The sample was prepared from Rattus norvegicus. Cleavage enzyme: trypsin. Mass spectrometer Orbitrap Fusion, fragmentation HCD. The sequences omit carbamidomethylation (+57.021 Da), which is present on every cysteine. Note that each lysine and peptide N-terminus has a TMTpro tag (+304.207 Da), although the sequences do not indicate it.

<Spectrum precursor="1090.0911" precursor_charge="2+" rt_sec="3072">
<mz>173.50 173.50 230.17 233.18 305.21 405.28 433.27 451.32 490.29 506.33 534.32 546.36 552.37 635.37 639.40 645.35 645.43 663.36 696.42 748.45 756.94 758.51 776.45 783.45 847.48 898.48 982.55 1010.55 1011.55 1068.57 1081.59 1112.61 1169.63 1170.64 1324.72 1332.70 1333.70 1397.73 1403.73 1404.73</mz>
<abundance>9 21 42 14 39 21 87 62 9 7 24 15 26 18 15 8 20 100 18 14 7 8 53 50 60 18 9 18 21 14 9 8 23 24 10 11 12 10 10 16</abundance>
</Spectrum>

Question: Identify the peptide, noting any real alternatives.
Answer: {"QTEIAYGTLDSGSTK": "99%"}

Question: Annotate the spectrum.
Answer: {"whole tag": 305.21, "a1": 405.28, "b1": 433.27, "y1": 451.32, "a2": 506.33, "b2": 534.32, "y2": 552.37, "a3": 635.37, "y3": 639.40, "b3-H2O": 645.35, "b3": 663.36, "y4": 696.42, "a4": 748.45, "b4": 776.45, "y5": 783.45, "b5": 847.48, "y6": 898.48, "a6": 982.55, "b6": 1010.55, "b6 isotope": 1011.55, "y8": 1112.61, "y9": 1169.63, "y9 isotope": 1170.64, "y10": 1332.70, "y10 isotope": 1333.70, "y11": 1403.73, "y11 isotope": 1404.73}